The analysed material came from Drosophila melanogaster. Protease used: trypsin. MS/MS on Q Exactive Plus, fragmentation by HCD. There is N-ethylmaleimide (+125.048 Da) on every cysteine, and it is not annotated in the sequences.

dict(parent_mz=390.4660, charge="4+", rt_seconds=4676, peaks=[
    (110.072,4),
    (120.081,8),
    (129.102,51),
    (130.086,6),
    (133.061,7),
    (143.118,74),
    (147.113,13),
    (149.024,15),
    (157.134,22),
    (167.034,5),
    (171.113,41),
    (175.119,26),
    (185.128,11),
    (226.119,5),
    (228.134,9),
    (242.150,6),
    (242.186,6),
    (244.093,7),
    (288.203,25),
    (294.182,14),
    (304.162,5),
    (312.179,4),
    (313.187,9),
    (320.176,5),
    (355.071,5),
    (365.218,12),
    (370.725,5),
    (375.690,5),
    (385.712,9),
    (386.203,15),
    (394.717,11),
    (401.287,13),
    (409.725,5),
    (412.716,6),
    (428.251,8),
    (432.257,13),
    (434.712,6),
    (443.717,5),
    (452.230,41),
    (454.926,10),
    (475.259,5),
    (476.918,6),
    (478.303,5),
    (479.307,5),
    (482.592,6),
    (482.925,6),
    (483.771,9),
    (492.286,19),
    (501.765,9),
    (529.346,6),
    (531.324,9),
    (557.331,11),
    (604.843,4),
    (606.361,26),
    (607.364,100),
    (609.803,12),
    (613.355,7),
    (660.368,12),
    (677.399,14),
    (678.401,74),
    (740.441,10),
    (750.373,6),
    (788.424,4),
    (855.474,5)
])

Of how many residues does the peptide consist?
Residues: 13.

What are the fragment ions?
175.119  y1
304.162  y2
432.257  y3
531.324  y4
660.368  y5
788.424  y6
394.717  y6 2+
452.230  y7 2+
501.765  y8 2+
609.803  y10 2+
482.592  y12 3+
242.186  b2
557.331  b5
385.712  y6-H2O 2+
443.717  y7-NH3 2+
482.925  y12 3+ M+1

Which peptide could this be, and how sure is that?
LKVTDVDQEVKER
Match probability: 99%

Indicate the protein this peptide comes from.
Cullin-associated NEDD8-dissociated protein 1 (Cand1, Q9VKY2), residues 575 to 587.